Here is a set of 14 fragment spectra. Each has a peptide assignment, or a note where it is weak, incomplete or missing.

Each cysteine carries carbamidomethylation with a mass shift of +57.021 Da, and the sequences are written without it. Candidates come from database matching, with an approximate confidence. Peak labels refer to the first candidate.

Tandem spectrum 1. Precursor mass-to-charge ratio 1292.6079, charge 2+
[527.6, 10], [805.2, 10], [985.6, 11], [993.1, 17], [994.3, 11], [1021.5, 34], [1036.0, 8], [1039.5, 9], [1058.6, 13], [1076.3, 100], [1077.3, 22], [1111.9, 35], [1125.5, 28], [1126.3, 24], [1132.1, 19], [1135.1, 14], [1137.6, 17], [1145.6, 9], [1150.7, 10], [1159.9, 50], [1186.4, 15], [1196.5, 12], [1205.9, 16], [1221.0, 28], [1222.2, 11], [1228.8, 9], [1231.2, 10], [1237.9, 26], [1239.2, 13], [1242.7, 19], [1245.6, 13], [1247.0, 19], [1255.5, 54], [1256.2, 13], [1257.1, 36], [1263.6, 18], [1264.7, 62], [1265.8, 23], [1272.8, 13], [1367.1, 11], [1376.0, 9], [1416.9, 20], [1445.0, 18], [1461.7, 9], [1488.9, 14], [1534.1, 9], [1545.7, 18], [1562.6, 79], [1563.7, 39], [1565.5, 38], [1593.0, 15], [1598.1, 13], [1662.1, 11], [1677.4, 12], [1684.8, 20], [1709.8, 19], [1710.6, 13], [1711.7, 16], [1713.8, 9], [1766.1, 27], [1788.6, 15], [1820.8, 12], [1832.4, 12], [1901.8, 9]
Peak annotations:
- y11, 1263.6
- y14, 1562.6
- y15, 1709.8
- y19++, 1076.3
- y20++, 1125.5
- y22++, 1242.7
- b9, 1021.5
- b15, 1684.8
- y11-H2O, 1245.6
- y14-NH3, 1545.7
- y16-NH3, 1820.8
- b17-NH3, 1901.8
- y14 13C, 1563.7
- y15 13C, 1710.6
Peptide candidates: {"VSFVPESQFPSDNYSSFNIAGYK isolated at M+1": "probable"}

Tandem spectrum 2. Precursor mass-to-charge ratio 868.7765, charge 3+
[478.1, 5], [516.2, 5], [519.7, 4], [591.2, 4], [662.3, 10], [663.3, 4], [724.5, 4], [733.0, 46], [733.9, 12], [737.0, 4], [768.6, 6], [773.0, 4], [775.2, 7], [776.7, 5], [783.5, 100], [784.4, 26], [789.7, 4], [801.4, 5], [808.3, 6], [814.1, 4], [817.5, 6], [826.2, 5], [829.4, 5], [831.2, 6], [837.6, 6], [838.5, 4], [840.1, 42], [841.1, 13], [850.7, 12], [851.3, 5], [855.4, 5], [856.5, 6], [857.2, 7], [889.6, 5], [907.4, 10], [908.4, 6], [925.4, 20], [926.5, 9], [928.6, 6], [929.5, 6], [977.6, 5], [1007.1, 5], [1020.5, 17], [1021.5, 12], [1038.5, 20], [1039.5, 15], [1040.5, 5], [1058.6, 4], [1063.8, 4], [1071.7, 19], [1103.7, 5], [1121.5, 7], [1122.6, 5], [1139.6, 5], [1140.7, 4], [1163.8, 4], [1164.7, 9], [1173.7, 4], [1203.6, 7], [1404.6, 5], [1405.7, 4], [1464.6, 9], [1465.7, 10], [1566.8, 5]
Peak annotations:
- y4, 478.1
- y5, 591.2
- y6, 662.3
- y13, 1464.6
- y13++, 733.0
- y14++, 783.5
- y15++, 840.1
- y16++, 889.6
- y22++, 1173.7
- b9, 826.2
- b10, 925.4
- b11, 1038.5
- b12, 1139.6
- b20++, 1007.1
- y22-H2O++, 1164.7
- b9-H2O, 808.3
- b10-H2O, 907.4
- b11-H2O, 1020.5
- y6 13C, 663.3
- b10-H2O 13C, 908.4
- b10 13C, 926.5
- b11-H2O 13C, 1021.5
- b11 13C, 1039.5
- b12 13C, 1140.7
Peptide candidates: {"VSAPVSDVAVLTPENFDSIALDESK isolated at M+1": "probable"}

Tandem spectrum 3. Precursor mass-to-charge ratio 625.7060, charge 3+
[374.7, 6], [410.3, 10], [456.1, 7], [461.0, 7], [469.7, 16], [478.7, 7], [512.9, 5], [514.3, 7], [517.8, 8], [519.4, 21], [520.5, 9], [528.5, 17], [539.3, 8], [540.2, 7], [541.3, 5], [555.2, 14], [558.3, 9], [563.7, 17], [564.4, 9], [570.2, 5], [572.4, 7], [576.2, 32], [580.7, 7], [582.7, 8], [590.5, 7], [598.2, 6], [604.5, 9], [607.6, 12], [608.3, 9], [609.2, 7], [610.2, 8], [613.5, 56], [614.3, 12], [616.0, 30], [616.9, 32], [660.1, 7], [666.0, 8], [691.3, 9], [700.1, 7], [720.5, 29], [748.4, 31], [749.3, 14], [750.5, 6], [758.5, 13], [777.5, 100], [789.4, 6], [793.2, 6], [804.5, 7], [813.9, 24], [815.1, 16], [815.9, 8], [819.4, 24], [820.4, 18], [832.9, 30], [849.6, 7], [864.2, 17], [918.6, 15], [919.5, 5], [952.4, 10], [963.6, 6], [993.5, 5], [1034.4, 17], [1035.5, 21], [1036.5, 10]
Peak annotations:
- y6, 748.4
- y6++, 374.7
- y7, 819.4
- y7++, 410.3
- y8, 918.6
- b5, 539.3
- b9++, 478.7
- b10++, 528.5
- b11++, 563.7
- b10-H2O++, 519.4
- y6 13C, 749.3
- y8 13C, 919.5
Peptide candidates: {"KVLVVTNTTVAPLYLDK isolated at M+1": "likely"}

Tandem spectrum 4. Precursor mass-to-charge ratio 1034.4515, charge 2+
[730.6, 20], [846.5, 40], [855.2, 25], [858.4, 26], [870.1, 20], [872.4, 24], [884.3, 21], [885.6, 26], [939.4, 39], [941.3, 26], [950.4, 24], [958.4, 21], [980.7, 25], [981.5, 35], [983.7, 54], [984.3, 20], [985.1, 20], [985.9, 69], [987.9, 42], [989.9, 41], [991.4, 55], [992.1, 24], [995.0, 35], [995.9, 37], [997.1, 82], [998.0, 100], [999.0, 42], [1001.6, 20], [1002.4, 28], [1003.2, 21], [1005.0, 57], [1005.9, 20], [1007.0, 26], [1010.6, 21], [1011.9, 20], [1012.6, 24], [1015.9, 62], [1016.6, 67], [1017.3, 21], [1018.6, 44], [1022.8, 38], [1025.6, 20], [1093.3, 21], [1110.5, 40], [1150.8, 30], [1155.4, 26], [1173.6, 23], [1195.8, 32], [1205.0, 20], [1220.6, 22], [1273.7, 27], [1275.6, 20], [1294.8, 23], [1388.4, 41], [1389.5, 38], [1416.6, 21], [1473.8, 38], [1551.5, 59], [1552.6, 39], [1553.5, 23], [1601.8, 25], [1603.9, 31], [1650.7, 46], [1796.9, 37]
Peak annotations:
- y10, 1110.5
- y11, 1273.7
- y12, 1388.4
- y13, 1551.5
- y14, 1650.7
- y17++, 983.7
- b8-H2O, 939.4
- y12 13C, 1389.5
- y13 13C, 1552.6
Peptide candidates: {"TPMSVYDYDM(+15.99)DTGESVLK isolated at M+1": "probable"}

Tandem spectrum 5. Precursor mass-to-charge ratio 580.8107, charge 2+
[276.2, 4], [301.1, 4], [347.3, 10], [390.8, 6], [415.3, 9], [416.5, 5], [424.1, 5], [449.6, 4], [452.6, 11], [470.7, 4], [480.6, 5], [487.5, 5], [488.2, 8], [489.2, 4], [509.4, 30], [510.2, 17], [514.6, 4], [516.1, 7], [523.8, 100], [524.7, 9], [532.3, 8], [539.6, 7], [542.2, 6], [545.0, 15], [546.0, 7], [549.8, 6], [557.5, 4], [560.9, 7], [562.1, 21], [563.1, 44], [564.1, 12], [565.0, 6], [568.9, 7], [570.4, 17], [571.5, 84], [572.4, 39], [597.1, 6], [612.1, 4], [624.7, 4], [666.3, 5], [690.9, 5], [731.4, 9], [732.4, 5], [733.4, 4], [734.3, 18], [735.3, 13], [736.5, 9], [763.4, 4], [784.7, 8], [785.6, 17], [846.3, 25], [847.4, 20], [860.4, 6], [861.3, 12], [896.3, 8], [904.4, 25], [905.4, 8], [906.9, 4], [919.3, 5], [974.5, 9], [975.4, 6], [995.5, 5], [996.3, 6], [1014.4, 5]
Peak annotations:
- y5, 597.1
- y6, 734.3
- y8, 904.4
- y8++, 452.6
- y9++, 509.4
- y10++, 545.0
- b6, 563.1
- b8, 763.4
- y7-H2O++, 415.3
- b10-H2O, 995.5
- prec-H2O++, 571.5
- b6 13C, 564.1
- y8 13C, 905.4
Peptide candidates: {"AAIGIHEASYK isolated at M+1": "confident"}

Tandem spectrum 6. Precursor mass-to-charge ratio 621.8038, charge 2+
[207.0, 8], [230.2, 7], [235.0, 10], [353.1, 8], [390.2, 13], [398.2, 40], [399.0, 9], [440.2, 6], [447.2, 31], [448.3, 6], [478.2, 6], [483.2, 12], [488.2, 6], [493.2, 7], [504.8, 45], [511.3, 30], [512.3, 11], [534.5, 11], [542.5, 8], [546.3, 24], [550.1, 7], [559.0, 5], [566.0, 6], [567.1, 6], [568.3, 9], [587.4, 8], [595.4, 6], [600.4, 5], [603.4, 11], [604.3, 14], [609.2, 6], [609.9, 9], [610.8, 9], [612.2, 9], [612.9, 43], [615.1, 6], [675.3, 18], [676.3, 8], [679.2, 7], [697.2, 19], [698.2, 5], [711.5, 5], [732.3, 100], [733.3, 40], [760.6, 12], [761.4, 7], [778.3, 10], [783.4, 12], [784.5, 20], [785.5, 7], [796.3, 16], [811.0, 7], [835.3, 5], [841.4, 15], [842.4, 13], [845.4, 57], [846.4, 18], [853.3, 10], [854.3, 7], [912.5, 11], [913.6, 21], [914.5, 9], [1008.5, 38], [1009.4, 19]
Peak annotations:
- y4, 390.2
- y5, 447.2
- y6, 546.3
- y7, 675.3
- y8, 732.3
- y9, 845.4
- y10, 1008.5
- y10++, 504.8
- b2, 235.0
- b3, 398.2
- b4, 511.3
- b5, 568.3
- b6, 697.2
- b7, 796.3
- b8, 853.3
- b4-H2O, 493.2
- b7-H2O, 778.3
- b8-H2O, 835.3
- a2, 207.0
- a4, 483.2
- prec-H2O++, 612.9
- b3 13C, 399.0
- y5 13C, 448.3
- b4 13C, 512.3
- y7 13C, 676.3
- b6 13C, 698.2
- y8 13C, 733.3
- y9 13C, 846.4
- b8 13C, 854.3
- y10 13C, 1009.4
Peptide candidates: {"SFYLGEVGN(+0.98)GAK": "probable"}

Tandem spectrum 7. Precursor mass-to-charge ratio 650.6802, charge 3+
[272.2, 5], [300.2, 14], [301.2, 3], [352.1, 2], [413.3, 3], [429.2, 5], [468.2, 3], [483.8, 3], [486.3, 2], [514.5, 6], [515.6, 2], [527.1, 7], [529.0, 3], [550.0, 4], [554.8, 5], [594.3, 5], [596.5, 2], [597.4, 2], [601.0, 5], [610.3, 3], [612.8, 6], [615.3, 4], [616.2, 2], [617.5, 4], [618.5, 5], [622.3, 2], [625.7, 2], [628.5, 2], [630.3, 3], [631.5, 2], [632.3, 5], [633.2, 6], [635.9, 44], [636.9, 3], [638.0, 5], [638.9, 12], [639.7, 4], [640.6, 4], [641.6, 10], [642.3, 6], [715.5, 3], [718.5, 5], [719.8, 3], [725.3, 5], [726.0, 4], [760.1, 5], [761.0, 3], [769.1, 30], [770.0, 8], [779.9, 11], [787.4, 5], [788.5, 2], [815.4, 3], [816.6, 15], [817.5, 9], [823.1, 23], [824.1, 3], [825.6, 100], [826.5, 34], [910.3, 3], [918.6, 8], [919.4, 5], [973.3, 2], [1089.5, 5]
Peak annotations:
- y5, 618.5
- y6, 715.5
- y12++, 718.5
- y13++, 769.1
- y14++, 825.6
- y15++, 918.6
- b2, 300.2
- b3, 413.3
- b4, 514.5
- b5, 628.5
- y14-H2O++, 816.6
- a2, 272.2
- b4 13C, 515.6
Peptide candidates: {"IWITNEIIHNPTVNER isolated at M+1": "confident"}

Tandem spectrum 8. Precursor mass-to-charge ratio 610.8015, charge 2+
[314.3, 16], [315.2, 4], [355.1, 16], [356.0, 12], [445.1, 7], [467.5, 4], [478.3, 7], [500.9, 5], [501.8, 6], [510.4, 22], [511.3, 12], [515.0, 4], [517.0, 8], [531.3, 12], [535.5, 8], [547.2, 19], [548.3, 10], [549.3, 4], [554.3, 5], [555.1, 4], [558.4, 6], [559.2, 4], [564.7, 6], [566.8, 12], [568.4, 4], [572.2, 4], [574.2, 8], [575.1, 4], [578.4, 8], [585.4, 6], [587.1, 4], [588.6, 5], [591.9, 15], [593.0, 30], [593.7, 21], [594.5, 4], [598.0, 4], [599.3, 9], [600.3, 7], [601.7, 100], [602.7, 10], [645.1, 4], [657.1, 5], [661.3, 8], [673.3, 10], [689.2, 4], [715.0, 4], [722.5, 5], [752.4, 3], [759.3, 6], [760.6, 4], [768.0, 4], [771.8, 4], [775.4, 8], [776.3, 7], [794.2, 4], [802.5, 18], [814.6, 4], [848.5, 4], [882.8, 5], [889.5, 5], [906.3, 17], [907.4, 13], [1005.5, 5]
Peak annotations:
- y4, 547.2
- y5, 661.3
- y6, 775.4
- y7, 906.3
- y8++, 510.4
- y9++, 566.8
- b3, 314.3
- b6, 673.3
- b7-H2O, 752.4
- a5, 531.3
- prec-H2O++, 601.7
Peptide candidates: {"SLIMNNPQM(+15.99)R isolated at M+1": "probable", "SLIM(+15.99)NNPQMR isolated at M+1": "unlikely"}
The doubt is over which residue is modified.

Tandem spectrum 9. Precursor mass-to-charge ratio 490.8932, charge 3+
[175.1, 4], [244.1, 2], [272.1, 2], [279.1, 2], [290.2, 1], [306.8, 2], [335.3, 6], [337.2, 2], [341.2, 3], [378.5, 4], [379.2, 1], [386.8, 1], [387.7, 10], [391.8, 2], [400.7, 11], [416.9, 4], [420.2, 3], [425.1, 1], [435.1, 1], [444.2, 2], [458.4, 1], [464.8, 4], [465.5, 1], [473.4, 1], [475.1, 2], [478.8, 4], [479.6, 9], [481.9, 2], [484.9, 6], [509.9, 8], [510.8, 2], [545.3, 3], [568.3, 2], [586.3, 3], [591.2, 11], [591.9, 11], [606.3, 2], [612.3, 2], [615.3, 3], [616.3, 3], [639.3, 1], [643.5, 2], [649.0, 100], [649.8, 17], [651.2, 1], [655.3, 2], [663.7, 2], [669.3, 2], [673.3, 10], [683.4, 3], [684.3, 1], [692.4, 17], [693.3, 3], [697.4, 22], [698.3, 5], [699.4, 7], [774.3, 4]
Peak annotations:
- y2, 244.1
- y5, 612.3
- y6, 669.3
- y6++, 335.3
- y7++, 416.9
- y8++, 509.9
- y9++, 591.2
- y10++, 649.0
- y11++, 692.4
- b2, 175.1
- b8++, 478.8
- b3-H2O, 272.1
Peptide candidates: {"SSDYWYGPDRPK": "confident"}

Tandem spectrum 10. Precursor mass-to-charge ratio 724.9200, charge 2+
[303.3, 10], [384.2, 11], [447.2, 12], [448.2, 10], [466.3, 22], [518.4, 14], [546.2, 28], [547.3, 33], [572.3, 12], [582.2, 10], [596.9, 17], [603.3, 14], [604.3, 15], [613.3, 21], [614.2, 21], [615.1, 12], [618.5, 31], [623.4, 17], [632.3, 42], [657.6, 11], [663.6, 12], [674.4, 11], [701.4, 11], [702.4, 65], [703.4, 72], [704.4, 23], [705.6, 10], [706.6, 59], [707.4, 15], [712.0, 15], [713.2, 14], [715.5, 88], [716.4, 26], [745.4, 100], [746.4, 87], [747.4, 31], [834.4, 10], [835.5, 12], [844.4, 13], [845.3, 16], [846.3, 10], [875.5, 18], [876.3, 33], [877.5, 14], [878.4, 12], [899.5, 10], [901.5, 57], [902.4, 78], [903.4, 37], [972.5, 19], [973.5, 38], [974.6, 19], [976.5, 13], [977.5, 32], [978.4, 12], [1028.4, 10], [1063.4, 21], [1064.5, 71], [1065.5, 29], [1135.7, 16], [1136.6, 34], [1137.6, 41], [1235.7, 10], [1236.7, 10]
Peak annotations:
- y7, 745.4
- y8, 844.4
- y9, 901.5
- y10, 972.5
- y11, 1135.7
- b5, 546.2
- b6, 603.3
- b7, 702.4
- a4, 447.2
- a5, 518.4
- y13++ or a7, 674.4
Peptide candidates: {"VLVYAGVPETIASK isolated at M+2": "likely"}

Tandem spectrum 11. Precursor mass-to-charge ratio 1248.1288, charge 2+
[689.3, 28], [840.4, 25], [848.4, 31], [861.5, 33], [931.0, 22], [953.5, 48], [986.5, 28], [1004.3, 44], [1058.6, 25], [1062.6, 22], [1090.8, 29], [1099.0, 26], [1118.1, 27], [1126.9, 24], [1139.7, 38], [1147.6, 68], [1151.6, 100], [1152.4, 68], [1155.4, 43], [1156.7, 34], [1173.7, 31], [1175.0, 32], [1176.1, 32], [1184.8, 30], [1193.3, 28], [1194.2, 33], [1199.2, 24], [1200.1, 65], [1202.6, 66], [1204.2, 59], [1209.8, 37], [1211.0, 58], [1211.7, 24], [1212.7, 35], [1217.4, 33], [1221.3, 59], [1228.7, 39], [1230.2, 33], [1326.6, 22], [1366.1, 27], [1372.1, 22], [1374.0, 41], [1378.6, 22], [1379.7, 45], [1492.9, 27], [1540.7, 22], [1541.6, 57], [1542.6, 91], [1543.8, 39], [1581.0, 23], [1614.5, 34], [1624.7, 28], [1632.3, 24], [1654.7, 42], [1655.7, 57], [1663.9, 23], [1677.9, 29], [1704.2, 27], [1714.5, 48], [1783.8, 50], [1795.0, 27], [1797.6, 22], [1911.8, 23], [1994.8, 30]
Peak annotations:
- y7, 689.3
- y9, 1004.3
- y10, 1151.6
- y12, 1378.6
- y13, 1541.6
- y14, 1654.7
- y19++, 1126.9
- b8, 840.4
- b9, 953.5
- y17-NH3, 1994.8
- y19-H2O++, 1118.1
- b12-NH3, 1326.6
Peptide candidates: {"AAVIQTQQIYQVFWEAMADPGK isolated at M+1": "likely", "AAVIQTQQIYQ(+0.98)VFWEAMADPGK": "unlikely"}
Either deamidation, or the instrument picked a heavier isotope.

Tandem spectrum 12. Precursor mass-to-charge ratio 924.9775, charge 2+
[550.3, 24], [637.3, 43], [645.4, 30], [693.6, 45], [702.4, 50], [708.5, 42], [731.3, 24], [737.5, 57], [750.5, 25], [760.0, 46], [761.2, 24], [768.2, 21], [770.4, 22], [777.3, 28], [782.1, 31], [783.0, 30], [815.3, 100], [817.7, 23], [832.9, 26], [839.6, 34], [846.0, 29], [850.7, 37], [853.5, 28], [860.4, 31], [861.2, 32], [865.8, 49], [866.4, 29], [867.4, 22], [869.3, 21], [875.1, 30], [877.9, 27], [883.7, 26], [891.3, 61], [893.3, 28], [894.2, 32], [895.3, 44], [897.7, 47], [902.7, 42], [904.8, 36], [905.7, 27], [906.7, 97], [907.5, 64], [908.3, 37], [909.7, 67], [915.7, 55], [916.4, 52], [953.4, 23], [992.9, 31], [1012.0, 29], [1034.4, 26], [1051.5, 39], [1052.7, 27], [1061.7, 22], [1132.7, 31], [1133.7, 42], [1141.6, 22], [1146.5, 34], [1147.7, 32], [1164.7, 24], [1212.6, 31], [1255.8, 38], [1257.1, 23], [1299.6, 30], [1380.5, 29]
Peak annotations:
- y5, 550.3
- y6, 637.3
- y7, 708.5
- y9, 866.4
- y11, 1051.5
- y12, 1164.7
- y14, 1380.5
- b12, 1141.6
- b13, 1212.6
- b14, 1299.6
- y11-NH3, 1034.4
- a8, 770.4
- prec-H2O++, 915.7
- y11 13C, 1052.7
Peptide candidates: {"ANAIVSEIQGSAASSPLPH": "probable"}

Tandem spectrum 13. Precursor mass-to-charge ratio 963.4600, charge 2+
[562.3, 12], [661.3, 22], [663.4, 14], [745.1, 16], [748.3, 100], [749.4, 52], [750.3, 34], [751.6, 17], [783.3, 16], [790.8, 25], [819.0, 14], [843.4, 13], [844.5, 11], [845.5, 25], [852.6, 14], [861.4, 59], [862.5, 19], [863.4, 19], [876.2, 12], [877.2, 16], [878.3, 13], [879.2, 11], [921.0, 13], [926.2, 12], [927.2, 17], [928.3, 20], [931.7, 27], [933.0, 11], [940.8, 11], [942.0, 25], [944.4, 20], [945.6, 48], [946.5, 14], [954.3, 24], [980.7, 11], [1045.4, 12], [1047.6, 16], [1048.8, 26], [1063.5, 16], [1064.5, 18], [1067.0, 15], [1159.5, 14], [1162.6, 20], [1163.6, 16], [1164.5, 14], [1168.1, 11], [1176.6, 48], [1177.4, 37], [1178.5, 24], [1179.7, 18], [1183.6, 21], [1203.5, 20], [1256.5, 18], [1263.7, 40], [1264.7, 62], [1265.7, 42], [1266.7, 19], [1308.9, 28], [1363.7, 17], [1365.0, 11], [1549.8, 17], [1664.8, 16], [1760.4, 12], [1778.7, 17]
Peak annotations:
- y7, 748.3
- y8, 861.4
- y10, 1047.6
- y11, 1162.6
- y12, 1263.7
- b5, 562.3
- b6, 661.3
- b10, 1063.5
- b11, 1176.6
- b16, 1664.8
- y8-H2O, 843.4
- b10-H2O, 1045.4
- y7 13C, 749.4
- y8 13C, 862.5
- y11 13C, 1163.6
- b11 13C, 1177.4
Peptide candidates: {"M(+15.99)LDADVTDSVIGDGCVIK isolated at M+2": "probable"}

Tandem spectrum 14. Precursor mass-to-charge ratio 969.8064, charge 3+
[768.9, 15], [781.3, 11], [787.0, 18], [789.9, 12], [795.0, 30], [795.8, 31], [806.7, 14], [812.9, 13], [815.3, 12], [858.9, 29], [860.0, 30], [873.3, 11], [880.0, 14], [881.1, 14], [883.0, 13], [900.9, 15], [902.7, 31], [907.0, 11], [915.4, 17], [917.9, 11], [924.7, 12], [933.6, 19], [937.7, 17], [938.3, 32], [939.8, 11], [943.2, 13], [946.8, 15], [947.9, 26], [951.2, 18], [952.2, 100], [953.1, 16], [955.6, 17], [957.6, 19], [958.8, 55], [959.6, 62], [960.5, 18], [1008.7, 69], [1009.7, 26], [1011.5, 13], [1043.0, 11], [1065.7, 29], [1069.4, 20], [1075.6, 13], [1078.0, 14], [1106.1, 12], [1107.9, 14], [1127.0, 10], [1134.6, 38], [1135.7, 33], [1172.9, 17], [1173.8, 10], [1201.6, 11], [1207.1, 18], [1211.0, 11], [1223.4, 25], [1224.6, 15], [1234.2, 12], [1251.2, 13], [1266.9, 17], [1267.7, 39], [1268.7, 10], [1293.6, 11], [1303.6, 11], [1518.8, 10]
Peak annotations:
- y14++, 795.0
- y15++, 858.9
- y16++, 902.7
- y17++, 958.8
- y18++, 1008.7
- y11-NH3, 1201.6
Peptide candidates: {"GMNASTDTLVLSQPWSVNSSTSNEKPR isolated at M+1": "probable"}

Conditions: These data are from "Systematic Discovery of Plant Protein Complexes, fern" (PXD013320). The sample was taken from Ceratopteris richardii. Native protein complexes of fern (Ceratopteris richardii) frond extract were separated by size exclusion chromatography to profile co-fractionating proteins. Runs are consecutive fractions of a single separation, with no treatment comparison. Digestion was done with trypsin. MS used: Orbitrap Fusion. MS2 resolution: low (0.5 m/z tolerance).